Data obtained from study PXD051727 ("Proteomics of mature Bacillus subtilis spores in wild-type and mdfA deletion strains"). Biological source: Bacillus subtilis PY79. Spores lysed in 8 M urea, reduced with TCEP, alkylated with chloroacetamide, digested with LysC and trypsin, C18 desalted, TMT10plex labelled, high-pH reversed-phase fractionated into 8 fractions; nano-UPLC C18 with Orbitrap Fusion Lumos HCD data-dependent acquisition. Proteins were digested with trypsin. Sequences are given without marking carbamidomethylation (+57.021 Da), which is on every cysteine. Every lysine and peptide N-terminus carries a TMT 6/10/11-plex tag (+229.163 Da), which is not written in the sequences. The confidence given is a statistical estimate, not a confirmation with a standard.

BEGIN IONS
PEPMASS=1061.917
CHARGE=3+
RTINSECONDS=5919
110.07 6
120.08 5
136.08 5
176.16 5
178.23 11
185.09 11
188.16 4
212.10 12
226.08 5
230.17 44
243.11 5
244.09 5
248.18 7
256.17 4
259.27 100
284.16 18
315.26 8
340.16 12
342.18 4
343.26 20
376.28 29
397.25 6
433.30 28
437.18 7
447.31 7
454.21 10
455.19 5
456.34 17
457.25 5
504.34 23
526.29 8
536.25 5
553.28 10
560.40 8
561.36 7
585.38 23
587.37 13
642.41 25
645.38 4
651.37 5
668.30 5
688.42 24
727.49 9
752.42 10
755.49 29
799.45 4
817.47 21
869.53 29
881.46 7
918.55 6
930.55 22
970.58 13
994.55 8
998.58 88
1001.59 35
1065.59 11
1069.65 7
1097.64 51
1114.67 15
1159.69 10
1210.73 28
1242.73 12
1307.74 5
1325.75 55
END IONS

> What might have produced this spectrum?
IIEGLNEVIDPNQNVQIALETM[+15.9949]AGK (confidence 99%)

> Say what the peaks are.
b7	998.58
b10	1325.75
b8	1097.64
whole tag	230.17
y8-CH4SO	1001.59
b6	869.53
b5	755.49
y1	376.28
y2	433.30
b9	1210.73
b4	642.41
y5-CH4SO	688.42
b3	585.38
y3	504.34
y7-CH4SO	930.55
y6-CH4SO	817.47
b1	343.26
b2	456.34
y9-CH4SO	1114.67
a7	970.58
y4-CH4SO	587.37
PNQ internal	340.16
PN internal	212.10
y10-CH4SO	1242.73
y8	1065.59
y5	752.42
PNQNV internal	553.28
PNQN internal	454.21
a5	727.49
y7	994.55
a1	315.26
a8	1069.65
y6	881.46
NE-H2O internal	226.08
NQ internal	243.11
NE internal	244.09
y4	651.37
b10-H2O	1307.74
DPNQ internal	455.19
QNV internal	342.18

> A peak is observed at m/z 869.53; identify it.
mz=869.53; ion=b6; description=the first 6 residues (IIEGLN), charge 1+

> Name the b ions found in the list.
b1, b2, b3, b4, b5, b6, b7, b8, b9 and b10.

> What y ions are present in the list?
y1, y2, y3, y4, y5, y6, y7 and y8.